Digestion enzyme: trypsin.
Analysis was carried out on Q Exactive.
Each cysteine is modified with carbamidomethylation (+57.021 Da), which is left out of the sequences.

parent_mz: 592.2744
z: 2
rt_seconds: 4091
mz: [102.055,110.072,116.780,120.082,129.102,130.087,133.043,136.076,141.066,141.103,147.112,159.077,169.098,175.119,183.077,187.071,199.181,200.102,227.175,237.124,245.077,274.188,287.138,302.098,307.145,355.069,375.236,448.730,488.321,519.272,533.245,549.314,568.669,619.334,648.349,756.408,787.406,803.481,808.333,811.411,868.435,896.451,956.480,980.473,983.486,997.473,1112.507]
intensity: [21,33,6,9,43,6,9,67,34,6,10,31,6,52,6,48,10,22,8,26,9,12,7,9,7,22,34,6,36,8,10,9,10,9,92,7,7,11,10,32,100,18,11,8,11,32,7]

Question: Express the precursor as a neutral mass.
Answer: The expression (m/z − 1.00728) × 2 evaluates to 1182.534 Da.

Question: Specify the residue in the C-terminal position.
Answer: R = arginine.

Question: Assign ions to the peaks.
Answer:
* 175.119 = y1
* 274.188 = y2
* 375.236 = y3
* 488.321 = y4
* 648.349 = y5
* 811.411 = y6
* 868.435 = y7
* 997.473 = y8
* 1112.507 = y9
* 187.071 = b2
* 159.077 = a2
* 245.077 = internal DE
* 302.098 = internal DEG
* 102.055 = E immonium
* 133.043 = C(cam) immonium
* 136.076 = Y immonium

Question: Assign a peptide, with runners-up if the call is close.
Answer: ADEGYCLTVR
ID confidence: high

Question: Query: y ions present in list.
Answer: y1, y2, y3, y4, y5, y6, y7, y8 and y9.